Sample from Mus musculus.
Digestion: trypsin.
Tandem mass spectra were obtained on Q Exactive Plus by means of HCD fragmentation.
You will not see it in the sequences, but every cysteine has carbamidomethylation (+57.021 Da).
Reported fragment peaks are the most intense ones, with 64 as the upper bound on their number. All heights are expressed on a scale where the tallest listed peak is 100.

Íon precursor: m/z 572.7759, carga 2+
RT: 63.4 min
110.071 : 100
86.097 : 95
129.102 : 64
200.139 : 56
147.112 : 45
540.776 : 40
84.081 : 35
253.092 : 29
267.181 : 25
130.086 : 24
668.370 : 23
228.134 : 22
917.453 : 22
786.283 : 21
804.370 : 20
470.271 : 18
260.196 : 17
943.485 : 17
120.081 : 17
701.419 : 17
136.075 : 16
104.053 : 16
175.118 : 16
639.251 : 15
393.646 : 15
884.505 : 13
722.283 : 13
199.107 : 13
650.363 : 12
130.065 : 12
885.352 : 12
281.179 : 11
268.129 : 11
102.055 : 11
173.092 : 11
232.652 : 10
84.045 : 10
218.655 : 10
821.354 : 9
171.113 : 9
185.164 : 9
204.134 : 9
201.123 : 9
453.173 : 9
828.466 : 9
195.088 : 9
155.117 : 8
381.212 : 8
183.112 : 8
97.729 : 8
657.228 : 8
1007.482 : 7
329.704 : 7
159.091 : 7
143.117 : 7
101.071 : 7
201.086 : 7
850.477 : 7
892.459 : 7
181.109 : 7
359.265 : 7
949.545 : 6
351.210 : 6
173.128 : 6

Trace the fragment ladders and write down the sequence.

The precursor has m/z 572.7759 and charge 2+, which gives a neutral mass of 1143.537 Da.

y ions in order from the C-terminus, measured from water plus a proton (19.018):
y1 147.112: +128.094 = K
y2 260.196: +113.084 = L/I
y3 359.265: +99.069 = V
y? 892.459: +533.194 = a stretch of undetermined residues
y? 1007.482: +115.023 = D
Taking the last y ion from MH+ leaves 137.06 = H

b ions: N-terminus first, starting mass one proton (1.007):
b2 253.092: +252.085 = maybe D + H; order not shown
b4 453.173: +200.081 = maybe A + E; order not shown
b5 639.251: +186.078 = W
b6 786.283: +147.032 = M(+15.99)
b7 885.352: +99.069 = V
From: last b ion; to: whole peptide (MH+ - H2O); difference: 241.18 = maybe K + L/I; order not shown

Sequence with mass gaps: HD[gap 200.081]WM(ox)VLK. Any L could be I.

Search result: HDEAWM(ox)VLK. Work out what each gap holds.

200.081: EA, 200.080 by calculation
Total: 1143.538 Da calculated, 1143.537 Da from the precursor.

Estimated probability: 0.99
Assigned peaks: imm(H) at 110.07, imm(L/I) at 86.10, y1-H2O at 129.10, y1 at 147.11, p-CH4SO(2+) at 540.78, imm(K-NH3) at 84.08, b2 at 253.09, y1-NH3 at 130.09, b6 at 786.28, y2 at 260.20, y8-CH4SO at 943.49, imm(M) at 104.05, b5 at 639.25, b6(2+) at 393.65, b6-CH4SO at 722.28, b7 at 885.35, imm(E) at 102.06, imm(E-H2O) at 84.05, b7-CH4SO at 821.35, b4 at 453.17, y8 at 1007.48, imm(W) at 159.09, y7 at 892.46, y3 at 359.27